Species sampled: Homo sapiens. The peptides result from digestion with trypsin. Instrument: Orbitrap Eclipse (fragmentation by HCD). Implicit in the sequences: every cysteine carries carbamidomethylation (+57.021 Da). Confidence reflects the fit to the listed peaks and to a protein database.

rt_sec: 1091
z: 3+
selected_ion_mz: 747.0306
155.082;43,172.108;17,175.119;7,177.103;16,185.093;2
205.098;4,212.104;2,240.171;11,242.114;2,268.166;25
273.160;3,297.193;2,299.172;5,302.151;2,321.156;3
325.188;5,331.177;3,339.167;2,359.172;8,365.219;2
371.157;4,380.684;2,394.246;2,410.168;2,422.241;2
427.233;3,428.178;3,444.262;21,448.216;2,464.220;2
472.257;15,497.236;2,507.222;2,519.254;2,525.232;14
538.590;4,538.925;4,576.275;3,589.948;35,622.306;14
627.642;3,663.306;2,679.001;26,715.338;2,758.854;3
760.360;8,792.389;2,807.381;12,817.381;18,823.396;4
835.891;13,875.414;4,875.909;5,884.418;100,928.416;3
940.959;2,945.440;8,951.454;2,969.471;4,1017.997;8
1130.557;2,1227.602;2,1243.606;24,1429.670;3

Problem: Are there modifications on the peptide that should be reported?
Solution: Yes, list oxidation on P12.

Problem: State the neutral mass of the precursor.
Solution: By the relation M = (m/z − 1.00728) × 3, M is 2238.070 Da.

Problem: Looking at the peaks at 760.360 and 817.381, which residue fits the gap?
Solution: The two peaks differ by 57.021; this matches glycine (G), residue mass 57.021.

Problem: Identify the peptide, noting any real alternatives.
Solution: {"GFPGLPGPSGEP[Oxidation]GKQGPSGASGER": "fairly high"}

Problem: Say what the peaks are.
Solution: y1 = 175.119, y4 = 448.216, y5 = 519.254, y6 = 576.275, y7 = 663.306, y8 = 760.360, y8^2 = 380.684, y9 = 817.381, y10 = 945.440, y12 = 1130.557, y13 = 1243.606, y13^2 = 622.306, y15 = 1429.670, y15^2 = 715.338, y16^2 = 758.854, y17^2 = 807.381, y18^2 = 835.891, y19^2 = 884.418, y20^2 = 940.959, y21^2 = 969.471, y22^2 = 1017.997, y22^3 = 679.001, b2 = 205.098, b3 = 302.151, b4 = 359.172, b5 = 472.257, y10-NH3 = 928.416, y10-H2O^2 = 464.220, y19-H2O^2 = 875.414, y19-NH3^2 = 875.909, b18-H2O^2 = 823.396, a2 = 177.103, a4 = 331.177, a5 = 444.262, PG internal = 155.082, PS internal = 185.093, GPS internal = 242.114, PGL internal = 268.166, P[Oxidation]GK internal = 299.172, GLPG internal = 325.188, PGPS internal = 339.167, PGLP internal = 365.219, PSGE internal = 371.157, PGLPG internal = 422.241, P[Oxidation]GKQ internal = 427.233, PGPSGE internal = 525.232